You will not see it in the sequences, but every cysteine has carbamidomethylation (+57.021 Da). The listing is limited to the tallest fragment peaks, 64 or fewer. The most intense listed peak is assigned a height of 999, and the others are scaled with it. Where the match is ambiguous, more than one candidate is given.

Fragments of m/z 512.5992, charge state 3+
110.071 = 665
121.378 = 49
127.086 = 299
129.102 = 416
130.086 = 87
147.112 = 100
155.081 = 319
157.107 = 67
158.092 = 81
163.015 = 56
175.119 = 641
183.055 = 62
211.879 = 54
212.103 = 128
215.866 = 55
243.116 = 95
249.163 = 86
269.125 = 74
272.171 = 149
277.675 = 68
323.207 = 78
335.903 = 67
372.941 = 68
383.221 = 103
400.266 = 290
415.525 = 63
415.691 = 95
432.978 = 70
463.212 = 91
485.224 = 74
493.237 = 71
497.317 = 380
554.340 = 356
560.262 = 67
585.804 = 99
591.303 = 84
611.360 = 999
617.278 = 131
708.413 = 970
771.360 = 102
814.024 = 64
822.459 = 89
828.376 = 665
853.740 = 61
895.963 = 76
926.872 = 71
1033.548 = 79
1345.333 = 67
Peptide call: GGGPPHGGPGGPGGPPKR
Est. probability: 0.99
Alternatives: none in contention
Modifications: none
Elemental formula: C66H102N24O19
Monoisotopic mass: 1534.7753 Da
Matched intensity: 79%
Bond coverage: 13 of 17
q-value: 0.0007
Measured neutral mass: 1534.776 Da
Order not fixed by the main ion series: G1-P4, P16-K17
Fragment assignments:
110.071  imm H
127.086  GP-CO internal
155.081  GP internal
157.107  y(1)-H2O
158.092  y(1)-NH3
175.119  y(1)
212.103  GGP internal
243.116  b(6)-H2O++
249.163  y(4)++
269.125  b(4)
277.675  y(5)++
323.207  PPK internal
383.221  y(8)++
400.266  y(3)
463.212  b(12)++
485.224  b(6)-H2O
497.317  y(4)
554.340  y(5)
560.262  b(7)
585.804  y(13)++
611.360  y(6)
617.278  b(8)
708.413  y(7)
771.360  b(10)
822.459  y(9)
828.376  b(11)
1033.548  y(12)

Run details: The study's record names Spodoptera frugiperda and Trichoplusia ni. Sample conditions: strain: Sf21; material: cells; extract: tryptic peptides, high pH reversed-phase prefractionated; method: MaxQuant Andromeda peak list, HCD FTMS. Proteolysis: trypsin. Fragment peaks have been charge-reduced to 1+ wherever their charge could be determined.